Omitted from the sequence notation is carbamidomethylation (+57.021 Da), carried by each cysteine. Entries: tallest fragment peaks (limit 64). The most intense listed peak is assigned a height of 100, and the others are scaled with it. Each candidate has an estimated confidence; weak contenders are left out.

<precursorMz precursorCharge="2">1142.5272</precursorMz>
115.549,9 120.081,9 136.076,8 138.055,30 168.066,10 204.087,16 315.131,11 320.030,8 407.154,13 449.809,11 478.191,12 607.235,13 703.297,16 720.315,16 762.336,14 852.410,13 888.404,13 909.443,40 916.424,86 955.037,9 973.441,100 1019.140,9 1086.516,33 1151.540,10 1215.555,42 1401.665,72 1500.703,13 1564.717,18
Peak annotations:
762.336: y(8)
916.424: y(10)
973.441: y(11)
1086.516: y(12)
1215.555: y(13)
1401.665: y(15)
1564.717: y(16)
315.131: b(3)
478.191: b(4)
607.235: b(5)
720.315: b(6)
909.443: y(11)-CH4SO
703.297: b(6)-NH3
407.154: internal ENY
136.076: immonium Y
ID: AENYELYSVELGPGPGGDM(ox)AAK (strong, 90%)
Mods: oxidation on M19
Formula: C99H150N24O36S
Monoisotopic mass: 2283.0365 Da
Error: +1.5 ppm
Share of listed intensity explained: 76%
Cleavages seen: 10 of 21
Source protein: Potassium-transporting ATPase alpha chain 1 (ATP4A, P20648)
Neutral mass: 2283.040 Da
Residues whose order the peaks leave open: A1-N3, S8-V9, P13-G14, P15-K22

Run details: organism=Homo sapiens. Sample details: fraction: 02. The proteins were cleaved with trypsin. The peptide ions were fragmented by HCD.